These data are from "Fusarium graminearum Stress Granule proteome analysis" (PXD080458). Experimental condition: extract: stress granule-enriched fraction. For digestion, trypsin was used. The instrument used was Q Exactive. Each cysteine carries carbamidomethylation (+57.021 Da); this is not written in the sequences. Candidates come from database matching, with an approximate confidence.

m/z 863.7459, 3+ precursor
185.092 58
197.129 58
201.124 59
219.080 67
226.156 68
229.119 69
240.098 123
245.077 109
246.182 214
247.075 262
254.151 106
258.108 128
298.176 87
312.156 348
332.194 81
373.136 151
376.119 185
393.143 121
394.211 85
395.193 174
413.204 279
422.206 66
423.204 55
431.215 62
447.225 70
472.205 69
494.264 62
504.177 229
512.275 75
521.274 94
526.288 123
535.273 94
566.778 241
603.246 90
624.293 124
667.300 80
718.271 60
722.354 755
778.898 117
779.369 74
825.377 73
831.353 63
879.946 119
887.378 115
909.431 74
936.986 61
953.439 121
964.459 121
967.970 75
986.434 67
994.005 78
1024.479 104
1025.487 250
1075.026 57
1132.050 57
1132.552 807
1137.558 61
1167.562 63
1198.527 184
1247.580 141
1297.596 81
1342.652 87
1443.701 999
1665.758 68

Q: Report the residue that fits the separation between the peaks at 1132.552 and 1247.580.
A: The gap comes to 115.028. The residue that fits is aspartate (D), residue mass 115.027.

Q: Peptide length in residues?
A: 24 amino acid residues.

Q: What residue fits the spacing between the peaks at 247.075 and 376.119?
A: A residue mass of 129.043, that of glutamate (E), matches the observed gap of 129.044.

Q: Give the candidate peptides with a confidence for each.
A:
  MDEQVDLTTIPVDPAGKEDSSDVK (prob. 99%)

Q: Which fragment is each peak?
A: 197.129 int. PV, 201.124 int. DL-CO, 219.080 a2, 229.119 int. DL, 240.098 int. EQ-H2O, 245.077 int. DE, 246.182 y2, 247.075 b2, 258.108 int. EQ, 312.156 int. PVD, 373.136 int. DEQ, 376.119 b3, 431.215 y4-NH3, 472.205 int. DEQV, 504.177 b4, 535.273 y5, 566.778 y11++, 603.246 b5, 624.293 y12++, 718.271 b6, 722.354 y14++, 778.898 y15++, 831.353 b7, 879.946 y17++, 964.459 y9, 994.005 y19++, 1132.552 y11, 1247.580 y12, 1342.652 b12, 1443.701 y14, 1665.758 b16-NH3

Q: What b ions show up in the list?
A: b2, b3, b4, b5, b6, b7 and b12.